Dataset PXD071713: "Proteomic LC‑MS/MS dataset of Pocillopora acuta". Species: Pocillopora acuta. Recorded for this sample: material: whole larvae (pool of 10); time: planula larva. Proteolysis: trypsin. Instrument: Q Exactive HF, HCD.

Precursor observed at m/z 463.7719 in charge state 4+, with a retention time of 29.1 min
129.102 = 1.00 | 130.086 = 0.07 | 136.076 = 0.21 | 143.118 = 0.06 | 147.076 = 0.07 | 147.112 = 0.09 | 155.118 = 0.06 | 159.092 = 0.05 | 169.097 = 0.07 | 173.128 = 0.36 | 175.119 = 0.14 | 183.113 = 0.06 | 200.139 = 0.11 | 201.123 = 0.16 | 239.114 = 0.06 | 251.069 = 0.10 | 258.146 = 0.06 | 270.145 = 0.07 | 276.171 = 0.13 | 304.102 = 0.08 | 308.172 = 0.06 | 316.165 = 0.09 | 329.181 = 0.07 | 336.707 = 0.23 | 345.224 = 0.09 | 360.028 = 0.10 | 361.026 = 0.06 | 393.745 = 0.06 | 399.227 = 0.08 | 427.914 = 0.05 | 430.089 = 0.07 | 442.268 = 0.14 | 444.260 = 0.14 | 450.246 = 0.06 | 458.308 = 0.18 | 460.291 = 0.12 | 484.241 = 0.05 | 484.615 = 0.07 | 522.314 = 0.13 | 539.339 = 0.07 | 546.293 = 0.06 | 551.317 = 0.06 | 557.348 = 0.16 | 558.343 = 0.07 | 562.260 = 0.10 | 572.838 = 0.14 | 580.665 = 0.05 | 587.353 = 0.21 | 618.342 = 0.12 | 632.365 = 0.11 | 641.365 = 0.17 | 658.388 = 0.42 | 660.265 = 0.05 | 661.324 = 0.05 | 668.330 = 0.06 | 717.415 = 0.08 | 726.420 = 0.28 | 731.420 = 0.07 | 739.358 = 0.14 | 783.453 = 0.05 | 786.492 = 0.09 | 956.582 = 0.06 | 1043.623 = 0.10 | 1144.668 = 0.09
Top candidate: LSSLGLHTSGLKAELVAR
Confidence: 0.99
Molecular formula: C81H142N24O25
Monoisotopic mass: 1851.0578 Da
Backbone bonds with an ion: 12 of 17
Measured neutral mass: 1851.058 Da
Annotated peaks: a2 173.128; y1 175.119; b2-18 183.113; KA internal 200.139; b2 201.123; HT internal 239.114; SLG internal 258.146; b3-18 270.145; GLH internal 308.172; KAE internal 329.181; y3 345.224; y7^2 393.745; y12^3 427.914; LKAE internal 442.268; y4 458.308; y14^3 484.615; y10^2 522.314; y16^3 551.317; y11^2 572.838; y5 587.353; y12-18^2 632.365; y12^2 641.365; y6 658.388; y14-18^2 717.415; y14^2 726.420; y9 956.582; y10 1043.623; y11 1144.668